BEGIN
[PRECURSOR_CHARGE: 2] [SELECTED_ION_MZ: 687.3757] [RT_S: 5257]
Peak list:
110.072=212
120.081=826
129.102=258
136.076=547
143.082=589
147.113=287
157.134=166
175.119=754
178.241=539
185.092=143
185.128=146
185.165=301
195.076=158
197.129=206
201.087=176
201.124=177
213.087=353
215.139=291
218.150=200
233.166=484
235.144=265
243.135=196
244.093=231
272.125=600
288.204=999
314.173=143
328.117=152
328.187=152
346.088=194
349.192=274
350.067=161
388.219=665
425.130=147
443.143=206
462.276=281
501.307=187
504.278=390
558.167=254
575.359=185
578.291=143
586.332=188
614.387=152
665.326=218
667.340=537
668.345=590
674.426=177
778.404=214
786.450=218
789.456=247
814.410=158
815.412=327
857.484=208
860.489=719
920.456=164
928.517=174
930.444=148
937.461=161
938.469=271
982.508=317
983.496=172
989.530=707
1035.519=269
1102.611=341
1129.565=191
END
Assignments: y(1)-H2O = 129.102, b(2) = 143.082, y(1) = 147.113, y(2)-NH3 = 201.124, y(2) = 218.150, b(3) = 272.125, int(AEL) = 314.173, int(DVI) = 328.187, y(3) = 349.192, y(4) = 462.276, y(5) = 575.359, y(6) = 674.426, y(7) = 789.456, y(8) = 860.489, y(9) = 989.530, y(10) = 1102.611
Proposed peptide: AAELEADVILMAK
Certainty: toss-up, 45%
Close rivals: AAEIEADVILMAK - toss-up, 45%
Neutral mass: 1372.737 Da

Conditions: Organism(s): Moorella thermoacetica ATCC 39073. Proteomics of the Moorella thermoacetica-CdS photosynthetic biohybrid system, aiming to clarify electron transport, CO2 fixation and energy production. Enzymatic digestion was performed using trypsin. Mass spectrometer: Orbitrap Fusion Lumos. Fragmentation method: HCD.